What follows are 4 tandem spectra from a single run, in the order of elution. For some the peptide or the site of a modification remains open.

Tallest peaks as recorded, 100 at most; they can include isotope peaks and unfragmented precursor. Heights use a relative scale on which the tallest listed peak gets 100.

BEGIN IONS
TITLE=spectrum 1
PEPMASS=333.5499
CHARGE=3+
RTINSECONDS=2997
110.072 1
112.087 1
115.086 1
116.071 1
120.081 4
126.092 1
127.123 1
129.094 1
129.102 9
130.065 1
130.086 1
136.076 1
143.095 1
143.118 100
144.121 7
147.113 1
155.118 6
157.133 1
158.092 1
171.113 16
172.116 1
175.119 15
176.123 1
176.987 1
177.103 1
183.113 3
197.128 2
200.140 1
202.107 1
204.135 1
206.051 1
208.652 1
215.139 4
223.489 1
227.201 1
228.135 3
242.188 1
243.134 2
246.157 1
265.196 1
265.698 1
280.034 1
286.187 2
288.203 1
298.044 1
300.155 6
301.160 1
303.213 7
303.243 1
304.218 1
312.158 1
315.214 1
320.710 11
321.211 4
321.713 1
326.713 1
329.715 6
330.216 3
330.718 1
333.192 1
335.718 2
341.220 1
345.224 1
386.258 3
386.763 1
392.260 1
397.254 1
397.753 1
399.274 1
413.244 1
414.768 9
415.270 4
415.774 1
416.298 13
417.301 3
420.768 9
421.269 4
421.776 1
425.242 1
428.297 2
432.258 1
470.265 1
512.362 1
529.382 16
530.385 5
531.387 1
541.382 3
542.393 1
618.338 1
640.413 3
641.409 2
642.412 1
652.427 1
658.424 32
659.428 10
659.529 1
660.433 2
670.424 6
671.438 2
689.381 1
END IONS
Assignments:
175.119  y1 +R
303.213  y2 +K
416.298  y3 +I
208.652  y3++
529.382  y4 +I
265.196  y4++
658.424  y5 +E
329.715  y5++
386.258  y6++ +I
414.768  y7++ +G
171.113  b1 +(cam)-I
228.135  b2 +G
341.220  b3 +I
470.265  b4 +E
158.092  y1-NH3
286.187  y2-NH3
399.274  y3-NH3
640.413  y5-H2O
320.710  y5-H2O++
143.118  a1
200.140  a2
215.139  internal IE-CO
242.188  internal IK
243.134  internal IE
300.155  internal GIE
112.087  imm(R-NH3)
144.121  a1 13C
172.116  b1 13C
176.123  y1 13C
265.698  y4++ 13C
301.160  internal GIE 13C
304.218  y2 13C
321.211  y5-H2O++ 13C
321.713  y5-H2O++ 13C2
330.216  y5++ 13C
330.718  y5++ 13C2
386.763  y6++ 13C
415.270  y7++ 13C
415.774  y7++ 13C2
417.301  y3 13C
530.385  y4 13C
531.387  y4 13C2
659.428  y5 13C
660.433  y5 13C2
Best hit: (cam)-IGIEIIKR, fairly high, 85%
Chemical formula: C45H83N13O12
Calculated mass: 997.6284 Da
Explained intensity: 78%
Source protein: 60 kDa heat shock protein, mitochondrial (HSPD1, P10809)
Protein's organism: Homo sapiens
Residues whose order the peaks leave open: none

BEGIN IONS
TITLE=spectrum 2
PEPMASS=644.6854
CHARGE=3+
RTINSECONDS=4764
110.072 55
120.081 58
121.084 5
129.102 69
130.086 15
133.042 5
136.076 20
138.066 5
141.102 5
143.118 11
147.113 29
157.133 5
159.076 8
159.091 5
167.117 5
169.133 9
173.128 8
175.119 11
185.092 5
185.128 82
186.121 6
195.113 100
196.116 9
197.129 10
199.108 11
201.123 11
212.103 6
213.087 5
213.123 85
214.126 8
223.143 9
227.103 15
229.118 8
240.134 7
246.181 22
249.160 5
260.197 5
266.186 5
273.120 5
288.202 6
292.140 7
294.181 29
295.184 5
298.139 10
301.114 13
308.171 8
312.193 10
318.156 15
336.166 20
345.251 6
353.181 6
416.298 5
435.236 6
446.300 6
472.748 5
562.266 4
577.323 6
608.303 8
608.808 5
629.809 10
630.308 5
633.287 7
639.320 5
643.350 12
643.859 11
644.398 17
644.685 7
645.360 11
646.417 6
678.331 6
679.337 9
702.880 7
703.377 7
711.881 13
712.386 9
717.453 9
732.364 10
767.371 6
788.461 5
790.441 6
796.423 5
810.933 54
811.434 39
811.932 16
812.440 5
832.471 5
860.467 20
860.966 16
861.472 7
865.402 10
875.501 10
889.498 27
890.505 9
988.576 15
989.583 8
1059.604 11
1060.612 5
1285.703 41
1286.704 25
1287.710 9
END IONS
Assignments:
147.113  y1 +K
246.181  y2 +V
345.251  y3 +V
173.128  y3++
446.300  y4 +T
646.417  y6 +SL
717.453  y7 +A
832.471  y8 +D
889.498  y9 +G
988.576  y10 +V
1059.604  y11 +A
1285.703  y13 +PE
711.881  y14++ +H
810.933  y16++ +PT
860.467  y17++ +V
213.123  b2 +(+26)-VS
312.193  b3 +V
472.748  b9++
608.303  b12++ +VGD
129.102  y1-H2O
130.086  y1-NH3
702.880  y14-H2O++
703.377  y14-NH3++
195.113  b2-H2O
294.181  b3-H2O
678.331  b14-H2O++
185.128  a2
644.685  parent+++
159.076  internal AS
169.133  internal VP-CO
197.129  internal VP
199.108  internal PT
201.123  internal SL
227.103  internal PE
298.139  internal PEA
318.156  internal PTH-H2O
336.166  internal PTH
435.236  internal VPTH
110.072  imm(H)
196.116  b2-H2O 13C
214.126  b2 13C
295.184  b3-H2O 13C
608.808  b12++ 13C
712.386  y14++ 13C
811.434  y16++ 13C
811.932  y16++ 13C2
812.440  y16++ 13C3
860.966  y17++ 13C
861.472  y17++ 13C2
890.505  y9 13C
989.583  y10 13C
1060.612  y11 13C
1286.704  y13 13C
1287.710  y13 13C2
Best hit: (+26)-VSVPTHPEAVGDASLTVVK, fairly high, 90%
Calculated mass: 1931.0364 Da
Explained intensity: 73%
Source protein: Versican core protein (VCAN, P13611)
Protein's organism: Homo sapiens
Residues whose order the peaks leave open: V1-S2, P4-T5, P7-E8, S14-L15

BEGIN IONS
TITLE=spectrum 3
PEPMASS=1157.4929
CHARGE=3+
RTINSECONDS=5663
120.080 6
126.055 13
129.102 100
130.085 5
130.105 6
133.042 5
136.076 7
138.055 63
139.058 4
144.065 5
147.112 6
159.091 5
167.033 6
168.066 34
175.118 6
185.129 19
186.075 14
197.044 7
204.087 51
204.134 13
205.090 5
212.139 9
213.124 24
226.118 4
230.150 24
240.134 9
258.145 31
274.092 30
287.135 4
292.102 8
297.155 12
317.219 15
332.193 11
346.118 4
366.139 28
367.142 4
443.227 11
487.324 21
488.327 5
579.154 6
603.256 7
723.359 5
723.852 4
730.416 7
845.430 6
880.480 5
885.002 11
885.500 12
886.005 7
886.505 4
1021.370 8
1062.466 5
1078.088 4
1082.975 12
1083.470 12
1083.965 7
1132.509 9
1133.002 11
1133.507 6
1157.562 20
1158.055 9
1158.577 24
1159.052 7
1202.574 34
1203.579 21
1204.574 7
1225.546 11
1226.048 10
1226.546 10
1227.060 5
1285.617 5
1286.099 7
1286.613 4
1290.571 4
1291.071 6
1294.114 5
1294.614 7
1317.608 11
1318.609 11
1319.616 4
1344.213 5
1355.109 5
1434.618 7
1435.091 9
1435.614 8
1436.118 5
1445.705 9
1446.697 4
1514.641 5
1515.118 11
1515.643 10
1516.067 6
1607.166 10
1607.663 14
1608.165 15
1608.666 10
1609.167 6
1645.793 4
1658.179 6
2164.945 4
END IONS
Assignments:
147.112  y1 +K
204.134  y2 +G
317.219  y3 +L
487.324  y5 +GL
730.416  y7 +QD
845.430  y8 +D
1202.574  y11 +PME
1317.608  y12 +D
1445.705  y13 +K
723.359  y13++
1645.793  y15 +SI
2164.945  y19
1082.975  y19++
1132.509  y20++ +V
1225.546  y21++ +W
1434.618  y24++ +C(cam)EE
1514.641  y25++ +C(cam)
1607.166  y27++ +GQ
258.145  b2 +(cam)-VT
443.227  b4 +GQ
603.256  b5 +C(cam)
1021.370  b8 +C(cam)EE
130.085  y1-NH3
240.134  b2-H2O
297.155  b3-H2O
129.102  a1
230.150  a2
287.135  internal TGQ
346.118  internal GQC(cam)
579.154  internal C(cam)C(cam)EE
133.042  imm(C(cam))
159.091  imm(W)
130.105  a1 13C
488.327  y5 13C
1083.470  y19++ 13C
1083.965  y19++ 13C2
1133.002  y20++ 13C
1133.507  y20++ 13C2
1203.579  y11 13C
1204.574  y11 13C2
1226.048  y21++ 13C
1226.546  y21++ 13C2
1318.609  y12 13C
1319.616  y12 13C2
1446.697  y13 13C
1607.663  y27++ 13C
1608.165  y27++ 13C2
1608.666  y27++ 13C3
Best hit: (cam)-VTGQC(cam)C(cam)EEWVC(cam)DEDSIKDPMEDQDGLLGK, medium, 65%

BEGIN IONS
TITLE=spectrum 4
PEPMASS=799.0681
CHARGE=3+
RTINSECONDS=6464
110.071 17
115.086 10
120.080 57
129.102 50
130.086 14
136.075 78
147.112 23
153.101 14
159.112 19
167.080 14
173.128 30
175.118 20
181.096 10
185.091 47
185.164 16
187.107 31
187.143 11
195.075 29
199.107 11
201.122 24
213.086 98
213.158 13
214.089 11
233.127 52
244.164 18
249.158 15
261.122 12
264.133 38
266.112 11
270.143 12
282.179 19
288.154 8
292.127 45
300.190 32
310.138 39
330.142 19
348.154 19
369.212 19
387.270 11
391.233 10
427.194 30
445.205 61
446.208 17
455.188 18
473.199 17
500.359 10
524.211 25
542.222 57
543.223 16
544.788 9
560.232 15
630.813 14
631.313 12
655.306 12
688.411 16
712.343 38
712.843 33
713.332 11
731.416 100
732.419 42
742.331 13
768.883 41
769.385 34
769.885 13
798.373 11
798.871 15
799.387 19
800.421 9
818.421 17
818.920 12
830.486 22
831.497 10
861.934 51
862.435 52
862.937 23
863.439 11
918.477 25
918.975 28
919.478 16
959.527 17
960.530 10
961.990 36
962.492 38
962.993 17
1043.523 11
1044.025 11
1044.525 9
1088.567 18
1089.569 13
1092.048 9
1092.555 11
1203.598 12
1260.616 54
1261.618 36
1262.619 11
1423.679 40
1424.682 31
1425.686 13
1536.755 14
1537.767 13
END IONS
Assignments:
147.112  y1 +K
391.233  y3 +PF
731.416  y6 +PRS
830.486  y7 +V
959.527  y8 +E
1088.567  y9 +E
544.788  y9++
1203.598  y10 +D
1260.616  y11 +G
630.813  y11++
1423.679  y12 +Y
712.343  y12++
1536.755  y13 +L
768.883  y13++
818.421  y14++ +V
861.934  y15++ +S
918.477  y16++ +I
961.990  y17++ +S
1043.523  y18++ +Y
1092.048  y19++ +P
213.086  b2 +(+26)-EG
310.138  b3 +P
473.199  b4 +Y
560.232  b5 +S
129.102  y1-H2O
130.086  y1-NH3
195.075  b2-H2O
292.127  b3-H2O
455.188  b4-H2O
542.222  b5-H2O
655.306  b6-H2O
742.331  b7-H2O
185.091  a2
445.205  a4
159.112  internal SV-CO
173.128  internal SI-CO
185.164  internal VL-CO
187.107  internal SV
201.122  internal SI
213.158  internal VL
233.127  internal PY-CO
261.122  internal PY
270.143  internal SIS-H2O
282.179  internal ISV-H2O
288.154  internal SIS
300.190  internal ISV
330.142  internal PYS-H2O
348.154  internal PYS
120.080  imm(F)
136.075  imm(Y)
214.089  b2 13C
446.208  a4 13C
543.223  b5-H2O 13C
631.313  y11++ 13C
712.843  y12++ 13C
732.419  y6 13C
769.385  y13++ 13C
769.885  y13++ 13C2
818.920  y14++ 13C
831.497  y7 13C
862.435  y15++ 13C
862.937  y15++ 13C2
863.439  y15++ 13C3
918.975  y16++ 13C
919.478  y16++ 13C2
960.530  y8 13C
962.492  y17++ 13C
962.993  y17++ 13C2
1044.025  y18++ 13C
1044.525  y18++ 13C2
1089.569  y9 13C
1092.555  y19++ 13C
1261.618  y11 13C
1262.619  y11 13C2
1424.682  y12 13C
1425.686  y12 13C2
1537.767  y13 13C
Best hit: (+26)-EGPYSISVLYGDEEVPRSPFK, fairly high, 85%
Calculated mass: 2394.1743 Da
Explained intensity: 85%
Source protein: Filamin-A (FLNA, P21333)
Protein's organism: Homo sapiens
Residues whose order the peaks leave open: E1-G2, P16-S18, P19-F20

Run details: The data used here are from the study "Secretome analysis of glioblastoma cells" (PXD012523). Sampled organism(s): Homo sapiens. The study asks which proteins glioblastoma cells secrete under hypoxia in a PERK-dependent way. Conditioned serum-free media from LN308 cells were collected after 72 h under hypoxia or normoxia, with or without the PERK inhibitor GSK2606414, and analysed by label-free shotgun proteomics. The sample: strain: LN308 glioblastoma cell line; material: conditioned medium (secretome); medium: serum-free DMEM; extract: ethanol-precipitated proteins, tryptic digest. Proteolysis was carried out with trypsin. Acquired on Q Exactive with HCD.